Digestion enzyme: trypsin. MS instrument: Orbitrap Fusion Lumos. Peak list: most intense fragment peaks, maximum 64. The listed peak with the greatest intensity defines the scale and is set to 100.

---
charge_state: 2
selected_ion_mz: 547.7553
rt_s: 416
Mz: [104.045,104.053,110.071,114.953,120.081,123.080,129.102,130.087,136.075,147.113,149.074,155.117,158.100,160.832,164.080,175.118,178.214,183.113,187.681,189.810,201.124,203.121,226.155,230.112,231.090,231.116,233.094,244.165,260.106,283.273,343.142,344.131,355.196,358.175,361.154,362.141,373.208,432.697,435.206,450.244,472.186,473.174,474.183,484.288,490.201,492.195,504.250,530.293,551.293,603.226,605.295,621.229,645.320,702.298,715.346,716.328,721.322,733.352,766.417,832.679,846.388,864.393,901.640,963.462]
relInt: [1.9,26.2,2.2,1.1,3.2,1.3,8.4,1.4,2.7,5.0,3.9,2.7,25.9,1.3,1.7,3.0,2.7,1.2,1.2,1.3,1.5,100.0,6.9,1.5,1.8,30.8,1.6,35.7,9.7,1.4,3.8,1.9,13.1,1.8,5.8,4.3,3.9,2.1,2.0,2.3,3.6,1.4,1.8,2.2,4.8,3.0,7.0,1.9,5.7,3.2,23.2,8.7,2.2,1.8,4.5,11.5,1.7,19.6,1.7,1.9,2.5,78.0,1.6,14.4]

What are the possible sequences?
MVMQTMEPK
Probability: 0.99

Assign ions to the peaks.
203.12 a(2), 864.39 y(7), 244.17 y(2), 231.12 b(2), 104.05 immonium M, 605.30 y(5), 733.35 y(6), 963.46 y(8), 355.20 y(3)-H2O, 716.33 y(6)-NH3, 260.11 int(MQ), 129.10 y(1)-H2O, 504.25 y(4), 226.16 y(2)-H2O, 361.15 int(MQT), 147.11 y(1), 715.35 y(6)-H2O, 373.21 y(3), 343.14 int(MQT-H2O), 492.20 int(MQTM), 846.39 y(7)-H2O, 432.70 y(7)(2+), 358.18 y(6)-H2O(2+), 233.09 int(TM), 230.11 int(QT), 130.09 y(1)-NH3